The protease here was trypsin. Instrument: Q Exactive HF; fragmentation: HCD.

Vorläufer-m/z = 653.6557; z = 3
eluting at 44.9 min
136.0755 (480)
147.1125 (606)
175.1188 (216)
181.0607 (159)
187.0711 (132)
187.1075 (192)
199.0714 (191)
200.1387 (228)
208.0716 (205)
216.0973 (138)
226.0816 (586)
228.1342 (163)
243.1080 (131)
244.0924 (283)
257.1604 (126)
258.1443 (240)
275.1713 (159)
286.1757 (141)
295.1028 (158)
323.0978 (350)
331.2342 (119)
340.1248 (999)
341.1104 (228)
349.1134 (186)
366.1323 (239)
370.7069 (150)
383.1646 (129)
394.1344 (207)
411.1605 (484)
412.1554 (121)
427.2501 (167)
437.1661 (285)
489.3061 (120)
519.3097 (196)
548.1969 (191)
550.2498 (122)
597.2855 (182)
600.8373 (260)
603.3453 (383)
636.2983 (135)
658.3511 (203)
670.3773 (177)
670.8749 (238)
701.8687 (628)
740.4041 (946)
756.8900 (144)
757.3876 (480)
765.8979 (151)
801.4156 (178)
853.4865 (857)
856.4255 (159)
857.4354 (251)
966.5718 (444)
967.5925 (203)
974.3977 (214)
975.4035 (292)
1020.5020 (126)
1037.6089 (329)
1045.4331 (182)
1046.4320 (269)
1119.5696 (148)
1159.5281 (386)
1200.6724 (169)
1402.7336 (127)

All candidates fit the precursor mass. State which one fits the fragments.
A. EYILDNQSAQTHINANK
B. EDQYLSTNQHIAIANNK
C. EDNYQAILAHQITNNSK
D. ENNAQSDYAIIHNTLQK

D
Matched b and y ions per candidate: 1 for A, 1 for B, 1 for C and 19 for D.

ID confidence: 99%
Labelled peaks: Y immonium at 136.0755 | y1 at 147.1125 | a2 at 216.0973 | b2-H2O at 226.0816 | b2 at 244.0924 | y2-H2O at 257.1604 | y2-NH3 at 258.1443 | y2 at 275.1713 | b3-H2O at 340.1248 | b3-NH3 at 341.1104 | int. SDY at 366.1323 | y6²⁺ at 370.7069 | b4-H2O at 411.1605 | y7²⁺ at 427.2501 | int. SDYA at 437.1661 | y4 at 489.3061 | y9²⁺ at 519.3097 | y10²⁺ at 600.8373 | y5 at 603.3453 | y11²⁺ at 658.3511 | y12²⁺ at 701.8687 | y6 at 740.4041 | y13-H2O²⁺ at 756.8900 | y13-NH3²⁺ at 757.3876 | y13²⁺ at 765.8979 | y14²⁺ at 801.4156 | y7 at 853.4865 | y8 at 966.5718 | y9 at 1037.6089 | y10 at 1200.6724 | y12 at 1402.7336